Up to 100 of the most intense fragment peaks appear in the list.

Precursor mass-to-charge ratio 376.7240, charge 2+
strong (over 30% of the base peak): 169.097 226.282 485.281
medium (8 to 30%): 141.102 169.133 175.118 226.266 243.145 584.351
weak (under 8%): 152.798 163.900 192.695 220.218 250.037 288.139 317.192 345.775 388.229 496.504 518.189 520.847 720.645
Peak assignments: 175.12 [y1 +R] | 317.19 [y3 +AA] | 388.23 [y4 +A] | 485.28 [y5 +P] | 243.15 [y5++] | 584.35 [y6 +V] | 169.10 [b2 +AP] | 141.10 [a2]
ID: APVPAAAR
Reliability: 99%
Chemical formula: C33H57N11O9; Precursor mass error: -0.8 ppm; Explained intensity: 64%; Cleavages seen: 5 of 7; Neutral mass: 751.433 Da; Order not fixed by the main ion series: A1-P2

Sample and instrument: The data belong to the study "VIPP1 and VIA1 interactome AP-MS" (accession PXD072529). Organisms in this study: Synechocystis sp. PCC 6803 and Chlamydomonas reinhardtii. Sample details: extract: co-immunoprecipitation eluate, in-gel trypsin digest. The digest was prepared with trypsin. The technique used to fragment the peptides was HCD.